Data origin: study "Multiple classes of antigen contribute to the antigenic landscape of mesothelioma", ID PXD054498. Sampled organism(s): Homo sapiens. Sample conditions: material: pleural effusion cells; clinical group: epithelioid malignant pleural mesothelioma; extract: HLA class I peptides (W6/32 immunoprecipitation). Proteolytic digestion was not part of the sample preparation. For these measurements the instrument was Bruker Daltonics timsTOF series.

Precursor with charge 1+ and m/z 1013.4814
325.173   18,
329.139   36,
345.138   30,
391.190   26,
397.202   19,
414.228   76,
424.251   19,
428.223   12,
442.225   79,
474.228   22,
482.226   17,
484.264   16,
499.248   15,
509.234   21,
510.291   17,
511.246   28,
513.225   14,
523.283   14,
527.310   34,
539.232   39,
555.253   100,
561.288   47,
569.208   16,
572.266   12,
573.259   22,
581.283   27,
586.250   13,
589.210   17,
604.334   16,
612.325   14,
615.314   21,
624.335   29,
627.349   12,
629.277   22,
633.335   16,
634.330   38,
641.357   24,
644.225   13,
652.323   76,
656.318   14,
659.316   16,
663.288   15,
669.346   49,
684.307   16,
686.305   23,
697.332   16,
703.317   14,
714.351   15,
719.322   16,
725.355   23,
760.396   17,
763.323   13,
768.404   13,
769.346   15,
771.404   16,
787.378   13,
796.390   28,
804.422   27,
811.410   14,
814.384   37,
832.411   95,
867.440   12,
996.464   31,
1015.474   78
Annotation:
329.139	b4
345.138	y2
391.190	LNY internal
414.228	a5
442.225	b5
572.266	y4
641.357	a7
652.323	b7-NH3
669.346	b7
725.355	y6-NH3
796.390	y7-NH3
804.422	a8
814.384	b8-H2O
832.411	b8
996.464	prec-NH3
Match: AEAGILNYY (confidence 0.99)
Chemical formula: C47H68N10O15
Explained intensity: 38%
Source protein: Nucleic acid dioxygenase ALKBH1 (ALKBH1, Q13686)
Protein's organism: Homo sapiens
Neutral mass: 1012.474 Da